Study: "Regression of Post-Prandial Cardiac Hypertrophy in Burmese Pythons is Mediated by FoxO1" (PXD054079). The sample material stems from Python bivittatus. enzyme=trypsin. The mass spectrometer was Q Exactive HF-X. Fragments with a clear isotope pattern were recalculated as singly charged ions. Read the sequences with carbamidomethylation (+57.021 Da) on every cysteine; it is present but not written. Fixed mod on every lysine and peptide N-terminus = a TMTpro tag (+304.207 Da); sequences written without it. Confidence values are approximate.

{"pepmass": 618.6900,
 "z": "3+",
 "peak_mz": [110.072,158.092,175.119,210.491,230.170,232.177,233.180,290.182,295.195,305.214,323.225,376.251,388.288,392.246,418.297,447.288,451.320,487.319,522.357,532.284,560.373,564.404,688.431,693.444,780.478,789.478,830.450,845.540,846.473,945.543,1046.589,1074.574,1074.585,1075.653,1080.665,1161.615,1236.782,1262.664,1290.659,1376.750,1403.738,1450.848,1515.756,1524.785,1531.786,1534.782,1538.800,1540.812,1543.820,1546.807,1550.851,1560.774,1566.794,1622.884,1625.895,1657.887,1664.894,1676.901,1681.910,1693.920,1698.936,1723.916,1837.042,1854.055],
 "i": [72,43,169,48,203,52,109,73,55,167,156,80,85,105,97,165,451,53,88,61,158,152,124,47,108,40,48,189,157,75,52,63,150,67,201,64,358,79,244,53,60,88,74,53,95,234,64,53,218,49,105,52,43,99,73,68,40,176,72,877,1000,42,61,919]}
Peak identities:
451.320  y1 +K
564.404  y2 +L
693.444  y3 +E
780.478  y4 +S
846.473  b4
945.543  b5 +V
1074.585  b6 +E
1161.615  b7 +S
1290.659  b8 +E
1403.738  b9 +L
1046.589  a6
1262.664  a8
1854.055  p
305.214  whole tag
Top candidate: RQQEVESELK (confidence 99%)
Molecular formula: C67[13C]14H138N18[15N]4O26; Error: -1.2 ppm; Explained intensity: 29%; Bonds covered: 6 of 9; From protein: U1 small nuclear ribonucleoprotein 70 kDa (SNRNP70, A0A9F2QXF7); Organism: Python bivittatus; Order not shown by the fragments: R1-E4